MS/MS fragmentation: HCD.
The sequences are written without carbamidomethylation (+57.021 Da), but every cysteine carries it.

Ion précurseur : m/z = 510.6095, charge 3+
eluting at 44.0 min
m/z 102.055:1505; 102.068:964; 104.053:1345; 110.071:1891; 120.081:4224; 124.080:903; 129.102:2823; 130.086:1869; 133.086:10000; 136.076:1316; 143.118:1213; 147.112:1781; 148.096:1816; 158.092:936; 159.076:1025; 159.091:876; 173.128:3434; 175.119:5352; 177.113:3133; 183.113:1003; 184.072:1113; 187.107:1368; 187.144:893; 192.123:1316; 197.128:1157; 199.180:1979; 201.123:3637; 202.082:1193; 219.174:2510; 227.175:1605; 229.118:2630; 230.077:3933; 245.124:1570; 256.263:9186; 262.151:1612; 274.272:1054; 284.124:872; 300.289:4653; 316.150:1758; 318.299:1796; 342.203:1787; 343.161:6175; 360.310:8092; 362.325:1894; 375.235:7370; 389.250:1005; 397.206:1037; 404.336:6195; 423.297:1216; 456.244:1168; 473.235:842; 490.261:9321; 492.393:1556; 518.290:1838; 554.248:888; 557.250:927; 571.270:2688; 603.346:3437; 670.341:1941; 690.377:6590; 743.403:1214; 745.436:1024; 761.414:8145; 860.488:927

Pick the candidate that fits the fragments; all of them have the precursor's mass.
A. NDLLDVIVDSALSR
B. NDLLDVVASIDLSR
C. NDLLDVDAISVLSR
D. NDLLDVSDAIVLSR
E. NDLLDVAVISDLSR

It's B: NDLLDVVASIDLSR.

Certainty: high
Peak annotations: y1-NH3 at 158.092, y1 at 175.119, a2 at 202.082, b2 at 230.077, y2-NH3 at 245.124, y2 at 262.151, int SID at 316.150, int DLL at 342.203, b3 at 343.161, y3 at 375.235, b4 at 456.244, y4-NH3 at 473.235, y4 at 490.261, b5-NH3 at 554.248, b5 at 571.270, y5 at 603.346, b6 at 670.341, y6 at 690.377, y7-H2O at 743.403, y7 at 761.414, y8 at 860.488